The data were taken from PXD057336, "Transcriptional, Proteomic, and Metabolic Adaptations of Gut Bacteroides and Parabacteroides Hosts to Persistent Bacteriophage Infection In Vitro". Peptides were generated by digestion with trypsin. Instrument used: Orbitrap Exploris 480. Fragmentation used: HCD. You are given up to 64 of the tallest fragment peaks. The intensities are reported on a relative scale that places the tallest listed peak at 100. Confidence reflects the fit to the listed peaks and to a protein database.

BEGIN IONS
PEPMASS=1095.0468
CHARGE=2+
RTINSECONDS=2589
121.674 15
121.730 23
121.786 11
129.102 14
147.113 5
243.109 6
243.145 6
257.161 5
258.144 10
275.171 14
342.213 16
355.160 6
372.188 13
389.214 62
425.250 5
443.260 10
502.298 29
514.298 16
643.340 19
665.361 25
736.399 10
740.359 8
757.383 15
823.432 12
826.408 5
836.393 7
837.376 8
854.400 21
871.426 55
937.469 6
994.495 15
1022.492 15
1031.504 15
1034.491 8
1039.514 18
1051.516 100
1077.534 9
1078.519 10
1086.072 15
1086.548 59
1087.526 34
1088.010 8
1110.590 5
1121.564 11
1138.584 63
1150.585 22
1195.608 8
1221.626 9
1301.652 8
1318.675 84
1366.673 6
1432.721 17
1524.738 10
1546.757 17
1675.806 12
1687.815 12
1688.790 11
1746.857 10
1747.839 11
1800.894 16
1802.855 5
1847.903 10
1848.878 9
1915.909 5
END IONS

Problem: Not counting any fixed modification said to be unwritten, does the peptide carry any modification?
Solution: No, nothing to report.

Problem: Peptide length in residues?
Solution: Length: 21 residues.

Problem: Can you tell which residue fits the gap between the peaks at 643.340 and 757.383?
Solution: The two peaks differ by 114.043; this matches asparagine (N), residue mass 114.043.

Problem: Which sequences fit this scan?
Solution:
1. KNVTAENNPAVGGNSAYINQK: confident

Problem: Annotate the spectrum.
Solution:
129.102: y1-18
147.113: y1
243.109: internal NQ
243.145: b2
257.161: y2-18
258.144: y2-17
275.171: y2
342.213: b3
372.188: y3-17
389.214: y3
425.250: b4-18
443.260: b4
502.298: y4
514.298: b5
643.340: b6
665.361: y5
736.399: y6
740.359: b7-17
757.383: b7
823.432: y7
854.400: b8-17
871.426: b8
937.469: y8
994.495: y9
1022.492: b10-17
1034.491: y10-17
1039.514: b10
1051.516: y10
1110.590: a11
1121.564: b11-17
1138.584: b11
1150.585: y11
1195.608: b12
1221.626: y12
1301.652: y13-17
1318.675: y13
1366.673: b14
1432.721: y14
1524.738: b16
1546.757: y15
1675.806: y16
1687.815: b17
1800.894: b18
1847.903: y18

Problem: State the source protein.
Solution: TonB-dependent receptor (DW712_00545, A0A414LKT0, Bacteroides intestinalis), residues 510 to 530; the same sequence is also encoded elsewhere (other genes: 1).

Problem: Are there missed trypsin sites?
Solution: Cleavage was missed after K1, for a total of 1.